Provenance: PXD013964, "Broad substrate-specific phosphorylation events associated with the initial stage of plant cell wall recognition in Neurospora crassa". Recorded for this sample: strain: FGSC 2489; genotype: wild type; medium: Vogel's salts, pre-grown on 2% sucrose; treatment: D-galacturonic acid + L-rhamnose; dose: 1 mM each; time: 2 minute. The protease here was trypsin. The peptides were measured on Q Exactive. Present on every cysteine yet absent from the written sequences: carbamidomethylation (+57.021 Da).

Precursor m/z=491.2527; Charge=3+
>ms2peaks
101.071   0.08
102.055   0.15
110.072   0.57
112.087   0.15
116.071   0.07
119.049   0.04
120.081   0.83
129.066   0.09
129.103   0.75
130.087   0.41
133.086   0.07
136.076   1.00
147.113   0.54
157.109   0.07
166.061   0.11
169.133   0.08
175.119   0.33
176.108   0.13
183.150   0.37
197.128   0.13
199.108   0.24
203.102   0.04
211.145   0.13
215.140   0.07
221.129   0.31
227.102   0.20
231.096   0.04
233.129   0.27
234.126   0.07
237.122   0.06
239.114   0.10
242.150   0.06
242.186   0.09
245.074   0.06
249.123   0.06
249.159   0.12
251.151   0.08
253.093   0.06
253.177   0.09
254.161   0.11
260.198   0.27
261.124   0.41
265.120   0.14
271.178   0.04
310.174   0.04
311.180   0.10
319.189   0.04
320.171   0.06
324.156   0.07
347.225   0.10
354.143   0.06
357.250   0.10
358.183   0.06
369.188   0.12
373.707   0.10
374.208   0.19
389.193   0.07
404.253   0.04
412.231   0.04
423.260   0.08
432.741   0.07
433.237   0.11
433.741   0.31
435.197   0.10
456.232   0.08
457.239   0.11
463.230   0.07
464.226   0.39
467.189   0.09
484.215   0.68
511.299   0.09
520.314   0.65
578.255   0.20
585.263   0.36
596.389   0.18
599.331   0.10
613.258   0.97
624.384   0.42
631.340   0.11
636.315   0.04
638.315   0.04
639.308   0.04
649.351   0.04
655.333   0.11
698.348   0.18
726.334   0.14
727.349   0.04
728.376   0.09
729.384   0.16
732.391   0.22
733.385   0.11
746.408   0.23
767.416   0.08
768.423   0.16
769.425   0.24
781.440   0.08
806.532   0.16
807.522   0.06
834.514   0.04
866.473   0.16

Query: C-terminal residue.
Lysine, symbol K.

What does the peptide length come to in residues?
Residue count: 12.

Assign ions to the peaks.
147.113: y1 +K
260.198: y2 +L
423.260: y3 +Y
520.314: y4 +P
649.351: y5 +E
746.408: y6 +P
373.707: y6^2+
254.161: b2 +RP
369.188: b3 +D
484.215: b4 +D
613.258: b5 +E
129.103: y1-H2O
130.087: y1-NH3
242.186: y2-H2O
631.340: y5-H2O
729.384: y6-NH3
467.189: b4-NH3
585.263: a5
324.156: int(PEP)
374.208: int(PYL)
102.055: imm. E
112.087: imm. R-NH3
136.076: imm. Y

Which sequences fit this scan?
RPDDELPEPYLK
Estimated confidence: confident, 99%

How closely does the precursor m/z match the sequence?
The deviation from the calculated m/z of 491.2524 is +0.6 ppm.

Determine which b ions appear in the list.
b2, b3, b4 and b5.